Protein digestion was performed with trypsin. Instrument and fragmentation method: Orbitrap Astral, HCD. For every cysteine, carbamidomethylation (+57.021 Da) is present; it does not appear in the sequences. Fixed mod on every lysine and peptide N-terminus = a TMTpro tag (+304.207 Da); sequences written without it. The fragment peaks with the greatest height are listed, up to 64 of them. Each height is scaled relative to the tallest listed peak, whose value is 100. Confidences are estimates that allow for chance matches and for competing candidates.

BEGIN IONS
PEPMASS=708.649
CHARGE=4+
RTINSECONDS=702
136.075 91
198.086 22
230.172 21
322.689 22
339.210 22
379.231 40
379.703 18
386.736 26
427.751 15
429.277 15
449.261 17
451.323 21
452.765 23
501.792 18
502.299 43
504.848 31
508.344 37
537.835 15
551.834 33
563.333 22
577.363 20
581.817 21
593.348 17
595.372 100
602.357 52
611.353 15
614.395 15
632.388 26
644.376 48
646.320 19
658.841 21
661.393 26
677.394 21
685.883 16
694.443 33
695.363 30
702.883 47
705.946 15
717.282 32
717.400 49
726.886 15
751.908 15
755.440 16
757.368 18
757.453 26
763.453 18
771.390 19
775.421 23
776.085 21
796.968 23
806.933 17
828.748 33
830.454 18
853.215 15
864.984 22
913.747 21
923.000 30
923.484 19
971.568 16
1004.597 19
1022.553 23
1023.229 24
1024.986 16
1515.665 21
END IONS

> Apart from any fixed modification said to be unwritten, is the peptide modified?
Negative.

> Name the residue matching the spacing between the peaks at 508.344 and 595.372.
Gap 87.028: serine (S), residue mass 87.032.

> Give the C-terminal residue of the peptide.
K, that is, lysine.

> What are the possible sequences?
TTHLFVVTTENVQSYIVSGK - 99%

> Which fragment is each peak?
immonium Y (136.075) | b3(2+) (322.689) | y4-17(2+) (339.210) | b4(2+) (379.231) | y1 (451.323) | b5(2+) (452.765) | b6(2+) (502.299) | y2 (508.344) | b7(2+) (551.834) | y3-18 (577.363) | y8(2+) (593.348) | y3 (595.372) | b8(2+) (602.357) | b3 (644.376) | y4 (694.443) | b10(2+) (717.400) | b4 (757.453) | b14-17(2+) (923.000)

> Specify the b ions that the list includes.
b3, b4, b5, b6, b7, b8 and b10.

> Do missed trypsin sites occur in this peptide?
The peptide contains none.

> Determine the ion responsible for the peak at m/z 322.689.
The ion b3(2+) accounts for m/z 322.689: the first 3 residues (TTH), charge 2+.

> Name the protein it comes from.
Vacuolar protein sorting-associated protein 11 homolog (VPS11, Q9H270), residues 200 to 219.